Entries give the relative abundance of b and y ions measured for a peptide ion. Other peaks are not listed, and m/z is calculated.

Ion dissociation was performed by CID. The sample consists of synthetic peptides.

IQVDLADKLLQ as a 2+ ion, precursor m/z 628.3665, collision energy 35
242.1499	31	b_2+
260.1605	17	y_2+
341.2183	14	b_3+
456.2453	7	b_4+
498.7899	10	b_9++
501.3395	7	y_4+
555.3319	17	b_10++
569.3293	59	b_5+
571.8244	10	y_10++
616.3665	21	y_5+
640.3665	7	b_6+
687.4036	38	y_6+
755.3934	7	b_7+
800.4876	10	y_7+
883.4883	7	b_8+
915.5146	34	y_8+
996.5724	41	b_9+
1014.5830	72	y_9+
1109.6565	100	b_10+

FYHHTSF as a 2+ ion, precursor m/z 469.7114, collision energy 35
166.0863	38	y_1+
253.1183	30	y_2+
311.1390	25	b_2+
314.6455	12	y_5++
343.6559	8	b_5++
354.1660	10	y_3+
387.1719	100	b_6++
396.1772	36	y_6++
448.1979	21	b_3+
491.2249	14	y_4+
585.2568	20	b_4+
628.2838	85	y_5+
686.3045	30	b_5+
773.3365	31	b_6+
791.3471	12	y_6+

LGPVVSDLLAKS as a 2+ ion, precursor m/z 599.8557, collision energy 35
234.1448	4	y_2+
268.1656	1	b_3+
305.1819	4	y_3+
367.2340	6	b_4+
418.2660	3	y_4+
466.3024	13	b_5+
514.8030	100	y_10++
531.3501	4	y_5+
543.3137	7	y_11++
547.3344	4	b_11++
553.3344	4	b_6+
646.3770	5	y_6+
668.3614	3	b_7+
733.4091	30	y_7+
781.4454	5	b_8+
832.4775	28	y_8+
894.5295	14	b_9+
931.5459	4	y_9+
965.5666	30	b_10+
1028.5986	3	y_10+
1085.6201	3	y_11+